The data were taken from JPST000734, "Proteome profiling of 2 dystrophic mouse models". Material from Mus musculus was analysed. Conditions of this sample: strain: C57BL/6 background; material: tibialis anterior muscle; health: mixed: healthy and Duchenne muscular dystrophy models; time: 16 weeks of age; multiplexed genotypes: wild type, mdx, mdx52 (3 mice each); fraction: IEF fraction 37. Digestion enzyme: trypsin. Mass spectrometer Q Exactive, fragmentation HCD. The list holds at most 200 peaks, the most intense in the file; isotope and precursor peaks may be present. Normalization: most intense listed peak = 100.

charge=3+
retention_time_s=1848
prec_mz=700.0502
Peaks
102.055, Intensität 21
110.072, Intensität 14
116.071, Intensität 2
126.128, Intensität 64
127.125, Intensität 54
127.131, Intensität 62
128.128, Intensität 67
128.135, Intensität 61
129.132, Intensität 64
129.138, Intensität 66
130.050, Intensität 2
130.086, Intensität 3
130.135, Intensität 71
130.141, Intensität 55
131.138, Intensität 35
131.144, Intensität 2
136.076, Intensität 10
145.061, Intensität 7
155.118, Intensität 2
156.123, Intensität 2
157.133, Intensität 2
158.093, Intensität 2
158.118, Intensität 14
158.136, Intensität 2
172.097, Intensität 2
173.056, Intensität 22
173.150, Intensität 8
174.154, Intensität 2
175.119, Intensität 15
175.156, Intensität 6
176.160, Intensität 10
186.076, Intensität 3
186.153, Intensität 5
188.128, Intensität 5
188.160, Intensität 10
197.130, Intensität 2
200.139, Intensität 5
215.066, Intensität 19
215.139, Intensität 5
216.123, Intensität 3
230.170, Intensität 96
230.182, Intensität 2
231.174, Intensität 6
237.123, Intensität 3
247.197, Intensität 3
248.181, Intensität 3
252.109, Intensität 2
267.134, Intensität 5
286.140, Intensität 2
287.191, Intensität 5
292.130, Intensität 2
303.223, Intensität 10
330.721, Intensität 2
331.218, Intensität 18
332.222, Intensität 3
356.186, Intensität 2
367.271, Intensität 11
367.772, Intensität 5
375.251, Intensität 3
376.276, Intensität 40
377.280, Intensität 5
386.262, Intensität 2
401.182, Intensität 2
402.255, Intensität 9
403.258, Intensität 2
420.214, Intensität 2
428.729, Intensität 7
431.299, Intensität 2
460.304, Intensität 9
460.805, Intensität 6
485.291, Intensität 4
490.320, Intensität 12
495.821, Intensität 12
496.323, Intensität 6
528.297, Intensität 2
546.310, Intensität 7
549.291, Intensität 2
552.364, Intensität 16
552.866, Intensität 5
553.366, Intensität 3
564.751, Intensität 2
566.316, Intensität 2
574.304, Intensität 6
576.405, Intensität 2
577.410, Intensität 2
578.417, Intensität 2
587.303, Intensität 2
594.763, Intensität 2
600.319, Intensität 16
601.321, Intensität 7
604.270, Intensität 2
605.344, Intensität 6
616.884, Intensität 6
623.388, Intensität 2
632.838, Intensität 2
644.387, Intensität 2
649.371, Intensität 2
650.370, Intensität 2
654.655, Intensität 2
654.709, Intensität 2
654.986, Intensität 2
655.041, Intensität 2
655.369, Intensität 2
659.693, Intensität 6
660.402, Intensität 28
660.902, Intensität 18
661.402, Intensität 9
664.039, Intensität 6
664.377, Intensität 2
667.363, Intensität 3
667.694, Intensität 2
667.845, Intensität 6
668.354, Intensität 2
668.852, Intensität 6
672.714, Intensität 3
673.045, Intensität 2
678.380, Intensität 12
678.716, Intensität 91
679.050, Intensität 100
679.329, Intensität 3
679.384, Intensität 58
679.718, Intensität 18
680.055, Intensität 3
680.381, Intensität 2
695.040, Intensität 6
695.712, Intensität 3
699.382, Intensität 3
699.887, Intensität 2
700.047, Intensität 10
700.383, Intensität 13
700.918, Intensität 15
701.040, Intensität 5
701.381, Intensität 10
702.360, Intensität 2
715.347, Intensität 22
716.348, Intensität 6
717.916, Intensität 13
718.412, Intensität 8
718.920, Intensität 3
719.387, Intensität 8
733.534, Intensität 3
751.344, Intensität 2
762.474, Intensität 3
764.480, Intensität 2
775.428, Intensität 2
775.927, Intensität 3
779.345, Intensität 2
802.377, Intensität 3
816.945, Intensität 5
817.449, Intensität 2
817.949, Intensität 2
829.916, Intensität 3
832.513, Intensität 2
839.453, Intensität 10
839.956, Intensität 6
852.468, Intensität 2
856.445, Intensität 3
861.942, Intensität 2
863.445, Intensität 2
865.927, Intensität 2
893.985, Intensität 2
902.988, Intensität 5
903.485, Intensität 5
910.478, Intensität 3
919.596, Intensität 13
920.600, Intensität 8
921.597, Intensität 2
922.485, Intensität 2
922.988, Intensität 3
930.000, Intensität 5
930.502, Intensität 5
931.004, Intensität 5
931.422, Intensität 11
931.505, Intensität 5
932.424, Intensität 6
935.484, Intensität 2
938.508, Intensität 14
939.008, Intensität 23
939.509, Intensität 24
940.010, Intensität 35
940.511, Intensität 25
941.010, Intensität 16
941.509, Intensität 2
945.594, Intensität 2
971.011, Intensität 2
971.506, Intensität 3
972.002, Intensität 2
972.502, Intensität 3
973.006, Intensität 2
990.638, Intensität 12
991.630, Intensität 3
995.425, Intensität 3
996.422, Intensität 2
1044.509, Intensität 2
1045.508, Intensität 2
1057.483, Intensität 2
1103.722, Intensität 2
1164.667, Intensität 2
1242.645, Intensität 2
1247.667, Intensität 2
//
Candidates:
1) (tmt)-TAM(ox)DN(deam)SEIAGEK(tmt)K(tmt), probability 0.99
Modified residues: a TMT 6/10/11-plex tag on the N-terminus, oxidation on M3, deamidation on N5, a TMT 6/10/11-plex tag on K12 and a TMT 6/10/11-plex tag on K13 | Elemental formula: C80[13C]12H155N18[15N]3O31S | Calculated monoisotopic mass: 2097.1232 Da | Explained intensity: 68% | Bond coverage: 11 of 12 | Measured neutral mass: 2097.129 Da
Peak identities:
- 679.050: prec-CH4SO³⁺ isotope
- 230.170: cleaved tag
- 678.716: prec-CH4SO³⁺
- 130.135: reporter ion
- 128.128: reporter ion
- 129.138: reporter ion
- 129.132: reporter ion
- 126.128: reporter ion
- 127.131: reporter ion
- 128.135: reporter ion
- 679.384: prec-CH4SO³⁺ 2nd isotope
- 130.141: reporter ion
- 127.125: reporter ion
- 376.276: y1
- 131.138: reporter ion
- 660.402: y8²⁺
- 715.347: b5-CH4SO
- 102.055: immonium E
- 660.902: y8²⁺ isotope
- 679.718: prec-CH4SO³⁺ 3rd isotope
- 331.218: b1
- 552.364: y6²⁺
- 600.319: b4-CH4SO
- 700.383: prec³⁺ isotope
- 919.596: y4
- 717.916: y9²⁺
- 495.821: y5²⁺
- 990.638: y5
- 367.271: y2²⁺
- 931.422: b7-CH4SO
- 303.223: a1
- 700.047: prec³⁺
- 460.304: y4²⁺
- 402.255: b2
- 661.402: y8²⁺ 2nd isotope
- 920.600: y4 isotope
- 718.412: y9²⁺ isotope
- 601.321: b4-CH4SO isotope
- 616.884: y7²⁺
- 231.174: cleaved tag isotope
- 716.348: b5-CH4SO isotope
- 460.805: y4²⁺ isotope
- 496.323: y5²⁺ isotope
- 932.424: b7-CH4SO isotope
- 377.280: y1 isotope
- 552.866: y6²⁺ isotope
- 367.772: y2²⁺ isotope
- 485.291: b3-CH4SO
- 332.222: b1 isotope
- 775.927: y10²⁺ isotope
- 802.377: b6-CH4SO
- 553.366: y6²⁺ 2nd isotope
- 718.920: y9²⁺ 2nd isotope
- 733.534: y2
- 995.425: b7
- 403.258: b2 isotope
- 779.345: b5
- 921.597: y4 2nd isotope
- 1045.508: b8-CH4SO isotope
- 549.291: b3
- 996.422: b7 isotope
- 1103.722: y6
- 1044.509: b8-CH4SO
- 131.144: reporter ion
- 775.428: y10²⁺
- 861.942: b12²⁺